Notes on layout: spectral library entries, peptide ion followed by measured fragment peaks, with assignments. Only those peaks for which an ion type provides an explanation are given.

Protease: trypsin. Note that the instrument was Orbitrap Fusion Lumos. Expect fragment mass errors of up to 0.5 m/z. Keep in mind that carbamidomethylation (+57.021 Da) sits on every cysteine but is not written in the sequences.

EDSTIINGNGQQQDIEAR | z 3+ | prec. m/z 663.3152
246.26 20% "y2"
375.36 32% "y3"
415.29 33% "b4-H2O"
488.38 34% "y4"
528.33 39% "b5-H2O"
546.40 20% "b5"
565.51 18% "b11 2+"
599.55 20% "y11-H2O 2+"
603.44 67% "y5"
731.44 74% "y6"
859.51 100% "y7"
987.51 20% "y8"
1044.54 38% "y9"
P(correct): 0.99

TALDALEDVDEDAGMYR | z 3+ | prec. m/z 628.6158
454.29 17% "b5-H2O"
469.25 21% "y3"
472.32 33% "b5"
526.25 94% "y4"
567.36 17% "b6-H2O"
580.36 24% "y5-NH3"
585.43 39% "b6"
597.30 75% "y5"
679.74 17% "b13 2+"
712.34 69% "y6"
829.45 48% "b8"
841.40 60% "y7"
938.40 28% "y8-H2O"
956.47 100% "y8"
1055.51 19% "y9"
1170.62 19% "y10"
P(correct): 0.99

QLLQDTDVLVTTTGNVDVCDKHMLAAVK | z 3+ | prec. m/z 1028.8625
214.21 60% "a2"
242.14 43% "b2"
355.21 30% "b3"
769.46 41% "y7"
796.45 51% "b7-H2O or y22 3+"
829.06 40% "y15 2+"
879.61 32% "y16 2+ or y8-H2O"
895.47 36% "b8-H2O"
897.64 68% "y8"
929.82 38% "y17 2+"
980.37 57% "y18 2+ or b27 3+"
994.64 38% "y9-H2O"
1086.86 44% "y20 2+"
1107.67 33% "b10-H2O"
1172.59 62% "y10"
1193.95 40% "y22 2+"
1243.96 32% "y23 2+"
1271.72 72% "y11"
1386.76 77% "y12"
1421.79 28% "y26 2+"
1656.88 83% "y15"
1757.83 56% "y16"
1859.01 45% "y17"
1960.04 100% "y18"
P(correct): 0.99

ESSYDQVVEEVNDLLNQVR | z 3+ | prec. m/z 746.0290
175.29 6% "y1"
274.35 7% "y2"
402.42 8% "y3"
516.44 48% "y4"
564.35 11% "b5-H2O"
629.51 62% "y5"
692.36 14% "b6-H2O"
710.37 11% "b6"
742.56 38% "y6"
781.44 5% "a7"
791.43 31% "b7-H2O"
809.42 26% "b7"
857.57 38% "y7"
890.45 13% "b8-H2O"
908.49 15% "b8"
954.56 15% "y8-NH3"
971.60 100% "y8"
1019.51 7% "b9-H2O"
1037.52 14% "b9"
1053.65 7% "y9-NH3"
1070.66 25% "y9"
1148.56 7% "b10-H2O"
1166.53 17% "b10"
1182.67 8% "y10-NH3"
1199.71 19% "y10"
1311.73 11% "y11-NH3"
1328.71 27% "y11"
1427.80 10% "y12"
1494.63 6% "b13"
P(correct): 0.99

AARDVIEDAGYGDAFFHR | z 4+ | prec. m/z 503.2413
312.26 11% "y2"
339.35 9% "y5 2+"
414.27 22% "b4"
425.37 33% "y7 2+"
435.99 12% "b8 2+"
459.31 26% "y3"
485.38 23% "a5"
506.95 32% "y8 2+"
513.35 83% "b5"
535.47 58% "y9 2+"
571.00 28% "y10 2+"
598.44 19% "a6"
606.35 37% "y4"
626.43 68% "b6"
628.47 23% "y11 2+"
677.42 40% "y5"
693.03 16% "y12 2+"
755.45 20% "b7"
792.43 27% "y6"
849.44 100% "y7"
870.47 35% "b8"
1012.49 17% "y8"
1069.52 21% "y9"
P(correct): 0.99